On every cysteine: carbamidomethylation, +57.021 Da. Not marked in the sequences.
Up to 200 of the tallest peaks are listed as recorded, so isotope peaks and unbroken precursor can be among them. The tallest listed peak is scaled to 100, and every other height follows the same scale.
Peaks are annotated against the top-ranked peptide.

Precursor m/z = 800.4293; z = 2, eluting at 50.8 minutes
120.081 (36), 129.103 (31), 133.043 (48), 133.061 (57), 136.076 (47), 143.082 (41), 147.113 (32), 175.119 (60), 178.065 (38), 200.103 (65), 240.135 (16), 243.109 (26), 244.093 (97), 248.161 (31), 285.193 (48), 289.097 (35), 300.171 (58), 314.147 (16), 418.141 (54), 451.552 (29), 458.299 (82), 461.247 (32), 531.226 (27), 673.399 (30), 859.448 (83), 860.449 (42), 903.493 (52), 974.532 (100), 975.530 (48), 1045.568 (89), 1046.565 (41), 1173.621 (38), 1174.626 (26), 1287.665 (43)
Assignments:
ion	m/z
y1 +R	175.12
y4 +QAS	461.25
y6 +LV	673.40
y8 +TE	903.49
y9 +A	974.53
y10 +A	1045.57
y11 +Q	1173.62
y12 +N	1287.67
b2 +AA	143.08
b3 +G	200.10
int. NQA	314.15
y9 13C	975.53
y10 13C	1046.57
y11 13C	1174.63
Ranking:
  AAGLNQAATELVQASR (99%)
Mods: none
Chemical formula: C66H114N22O24
Calculated monoisotopic mass: 1598.8376 Da
Precursor mass error: +4.0 ppm
Cleavages seen: 10 of 15
Species: Equus caballus
Measured neutral mass: 1598.844 Da

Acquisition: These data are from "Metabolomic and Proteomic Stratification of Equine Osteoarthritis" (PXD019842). Sample source (organism): Equus caballus. Synovial fluid from horses with varying osteoarthritis severity was analysed by label-free proteomics, both native and after ProteoMiner depletion. The study aims to find protein markers that stratify osteoarthritis severity. Conditions of this sample: material: synovial fluid; extract: ProteoMiner depleted. Digestion protease: trypsin. The mass spectrometer used for acquisition was Q Exactive.